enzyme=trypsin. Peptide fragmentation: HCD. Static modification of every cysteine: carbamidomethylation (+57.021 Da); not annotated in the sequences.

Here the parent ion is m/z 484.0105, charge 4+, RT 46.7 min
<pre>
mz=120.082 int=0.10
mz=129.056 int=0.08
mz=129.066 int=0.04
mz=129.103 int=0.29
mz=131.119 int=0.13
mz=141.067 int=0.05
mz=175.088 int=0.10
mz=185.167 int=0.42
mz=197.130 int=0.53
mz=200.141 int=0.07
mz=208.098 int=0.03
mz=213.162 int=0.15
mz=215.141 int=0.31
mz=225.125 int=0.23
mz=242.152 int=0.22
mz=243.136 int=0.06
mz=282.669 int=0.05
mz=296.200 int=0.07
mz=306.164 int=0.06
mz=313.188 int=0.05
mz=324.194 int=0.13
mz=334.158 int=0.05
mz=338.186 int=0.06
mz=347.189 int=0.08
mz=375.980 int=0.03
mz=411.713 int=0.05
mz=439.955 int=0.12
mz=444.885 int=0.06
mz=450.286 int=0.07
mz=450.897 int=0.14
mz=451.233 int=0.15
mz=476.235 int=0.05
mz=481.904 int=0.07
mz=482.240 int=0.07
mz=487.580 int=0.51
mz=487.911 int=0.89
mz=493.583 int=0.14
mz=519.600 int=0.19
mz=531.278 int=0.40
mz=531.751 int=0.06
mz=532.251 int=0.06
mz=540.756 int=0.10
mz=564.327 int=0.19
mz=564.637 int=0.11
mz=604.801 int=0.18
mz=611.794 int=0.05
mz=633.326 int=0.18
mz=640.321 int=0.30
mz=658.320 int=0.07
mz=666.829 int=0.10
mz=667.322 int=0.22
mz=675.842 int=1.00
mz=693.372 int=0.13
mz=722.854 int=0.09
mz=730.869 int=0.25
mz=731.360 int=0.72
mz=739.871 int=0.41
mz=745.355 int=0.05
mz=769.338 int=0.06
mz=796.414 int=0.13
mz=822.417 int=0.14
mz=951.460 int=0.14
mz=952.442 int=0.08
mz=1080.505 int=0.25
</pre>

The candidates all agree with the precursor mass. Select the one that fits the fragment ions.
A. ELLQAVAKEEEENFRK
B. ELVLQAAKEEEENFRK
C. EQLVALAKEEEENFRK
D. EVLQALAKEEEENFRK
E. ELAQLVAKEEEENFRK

ELVLQAAKEEEENFRK (B). Matching b and y ions: 14 for A, 20 for B, 13 for C, 15 for D and 14 for E.

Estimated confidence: 99%
Peaks accounted for: [(120.08, "immonium F"), (129.10, "y(1)-H2O"), (185.17, "internal LV-CO"), (200.14, "internal AK"), (213.16, "internal LV"), (215.14, "a(2)"), (225.13, "b(2)-H2O"), (242.15, "internal LQ"), (243.14, "b(2)"), (282.67, "y(4)++"), (313.19, "internal LQA"), (324.19, "b(3)-H2O"), (338.19, "y(5)-H2O++"), (347.19, "y(5)++"), (411.71, "y(6)++"), (450.29, "y(3)"), (450.90, "y(11)+++"), (451.23, "y(11)+++ 13C"), (476.24, "y(7)++"), (493.58, "y(12)+++"), (531.28, "y(13)+++"), (531.75, "y(8)-H2O++"), (532.25, "y(8)-H2O++ 13C"), (540.76, "y(8)++"), (564.33, "y(4)"), (604.80, "y(9)++"), (640.32, "y(10)++"), (667.32, "y(11)-NH3++"), (675.84, "y(11)++"), (693.37, "y(5)"), (730.87, "y(12)-H2O++"), (731.36, "y(12)-NH3++"), (739.87, "y(12)++"), (796.41, "y(13)++"), (822.42, "y(6)"), (951.46, "y(7)"), (1080.51, "y(8)")]